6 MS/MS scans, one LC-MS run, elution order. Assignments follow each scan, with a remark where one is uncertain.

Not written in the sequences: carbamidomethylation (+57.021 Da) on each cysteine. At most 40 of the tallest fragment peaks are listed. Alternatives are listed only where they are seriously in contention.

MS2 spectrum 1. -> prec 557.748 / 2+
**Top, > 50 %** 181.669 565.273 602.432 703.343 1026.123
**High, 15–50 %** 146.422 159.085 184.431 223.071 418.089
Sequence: LSM[Oxidation]DSAAM[Oxidation]TR
Estimated confidence: about even
Close rivals: n/a
Fragment assignments: [(565.273, "y5")]

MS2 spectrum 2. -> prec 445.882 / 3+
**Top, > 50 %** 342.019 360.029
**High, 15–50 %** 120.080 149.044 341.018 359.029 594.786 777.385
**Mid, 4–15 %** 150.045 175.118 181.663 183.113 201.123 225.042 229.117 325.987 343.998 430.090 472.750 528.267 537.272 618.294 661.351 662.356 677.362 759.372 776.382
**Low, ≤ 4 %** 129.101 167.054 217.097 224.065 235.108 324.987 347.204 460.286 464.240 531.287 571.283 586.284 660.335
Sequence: FDEQREEVQR
Estimated confidence: almost certain
Close rivals: n/a
Modifications: none
Elemental formula: C55H86N18O21
Matched intensity: 20%
Fragment assignments: [(594.786, "y9^2"), (120.080, "immonium F"), (537.272, "y8^2"), (472.750, "y7^2"), (175.118, "y1"), (528.267, "y8-H2O^2"), (235.108, "a2"), (464.240, "y7-NH3^2"), (660.335, "y5"), (531.287, "y4")]

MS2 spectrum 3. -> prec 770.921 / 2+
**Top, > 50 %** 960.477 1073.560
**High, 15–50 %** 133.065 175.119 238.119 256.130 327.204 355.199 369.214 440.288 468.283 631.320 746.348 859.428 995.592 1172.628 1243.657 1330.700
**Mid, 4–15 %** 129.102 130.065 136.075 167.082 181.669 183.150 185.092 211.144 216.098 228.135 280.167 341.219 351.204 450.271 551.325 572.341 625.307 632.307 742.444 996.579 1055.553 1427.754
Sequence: LPSAVLTLDQQAER
Estimated confidence: almost certain
Close rivals: n/a
Modifications: none
Elemental formula: C66H113N19O23
Matched intensity: 75%
Fragment assignments: [(1073.560, "y9"), (960.477, "y8"), (1330.700, "y12"), (355.199, "PSAV internal"), (1172.628, "y10"), (631.320, "y5"), (256.130, "PSA internal"), (859.428, "y7"), (746.348, "y6"), (369.214, "b4"), (468.283, "b5"), (1243.657, "y11"), (440.288, "a5"), (238.119, "PSA-H2O internal"), (175.119, "y1"), (211.144, "b2"), (351.204, "b4-H2O"), (183.150, "a2"), (185.092, "PS internal"), (341.219, "a4"), (167.082, "PS-H2O internal"), (450.271, "b5-H2O"), (1427.754, "y13"), (280.167, "b3-H2O"), (1055.553, "y9-H2O")]

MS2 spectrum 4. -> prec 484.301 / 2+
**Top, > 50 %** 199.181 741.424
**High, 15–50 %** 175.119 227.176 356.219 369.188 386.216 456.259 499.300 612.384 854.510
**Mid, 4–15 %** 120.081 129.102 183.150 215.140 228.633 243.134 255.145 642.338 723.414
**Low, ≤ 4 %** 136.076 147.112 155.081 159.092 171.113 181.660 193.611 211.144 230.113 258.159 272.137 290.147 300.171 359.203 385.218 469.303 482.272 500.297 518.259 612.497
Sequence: LLELLPNR
Estimated confidence: almost certain
Close rivals: n/a
Modifications: none
Elemental formula: C44H78N12O12
Matched intensity: 81%
Fragment assignments: [(741.424, "y6"), (199.181, "a2"), (612.384, "y5"), (386.216, "y3"), (227.176, "b2"), (499.300, "y4"), (369.188, "y3-NH3"), (175.119, "y1"), (854.510, "y7"), (356.219, "b3"), (243.134, "LE internal"), (723.414, "y6-H2O"), (215.140, "LE-CO internal"), (183.150, "LP-CO internal"), (469.303, "b4"), (272.137, "y2-NH3"), (482.272, "y4-NH3"), (211.144, "LP internal")]

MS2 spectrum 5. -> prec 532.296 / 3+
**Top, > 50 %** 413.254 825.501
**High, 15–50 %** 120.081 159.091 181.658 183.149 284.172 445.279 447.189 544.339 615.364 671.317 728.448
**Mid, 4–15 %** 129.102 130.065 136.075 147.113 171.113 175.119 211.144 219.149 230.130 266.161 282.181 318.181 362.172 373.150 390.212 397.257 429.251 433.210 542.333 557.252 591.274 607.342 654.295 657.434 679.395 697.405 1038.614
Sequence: WADALGGVPLAFIHK
Estimated confidence: almost certain
Close rivals: n/a
Modifications: none
Elemental formula: C77H115N19O18
Matched intensity: 70%
Fragment assignments: [(825.501, "y7"), (413.254, "y7^2"), (615.364, "y5"), (183.149, "PL-CO internal"), (159.091, "immonium W"), (728.448, "y6"), (120.081, "immonium F"), (284.172, "y2"), (671.317, "b7"), (445.279, "LAFI internal"), (1038.614, "y10"), (129.102, "y1-H2O"), (266.161, "y2-H2O"), (211.144, "PL internal"), (429.251, "PLAF internal"), (397.257, "y3"), (282.181, "PLA internal"), (542.333, "PLAFI internal"), (230.130, "a2"), (147.113, "y1"), (171.113, "LG internal"), (679.395, "PLAFIH internal"), (373.150, "b3")]

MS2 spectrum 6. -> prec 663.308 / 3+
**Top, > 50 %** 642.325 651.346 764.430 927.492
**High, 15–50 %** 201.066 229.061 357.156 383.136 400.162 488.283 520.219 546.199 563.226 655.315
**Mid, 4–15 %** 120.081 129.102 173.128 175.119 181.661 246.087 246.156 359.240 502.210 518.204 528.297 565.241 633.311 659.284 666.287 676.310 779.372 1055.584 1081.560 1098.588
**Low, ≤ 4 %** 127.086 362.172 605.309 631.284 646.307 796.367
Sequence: FDVVQAFTDDALTTCER
Estimated confidence: highly likely
Close rivals: n/a
Modifications: only the fixed ones
Elemental formula: C85H130N22O31S
Matched intensity: 15%
Fragment assignments: [(642.325, "b6-H2O"), (666.287, "y5"), (175.119, "y1"), (120.081, "immonium F"), (565.241, "y4"), (779.372, "y6"), (362.172, "b3")]

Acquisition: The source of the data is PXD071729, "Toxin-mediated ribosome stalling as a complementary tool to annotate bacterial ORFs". Material from Mycobacterium tuberculosis H37Rv was analysed. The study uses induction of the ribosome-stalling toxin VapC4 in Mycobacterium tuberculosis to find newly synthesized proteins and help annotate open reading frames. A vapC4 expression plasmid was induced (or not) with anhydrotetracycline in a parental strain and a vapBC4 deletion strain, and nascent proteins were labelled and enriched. Protease: trypsin. The peptides were measured on Orbitrap Eclipse.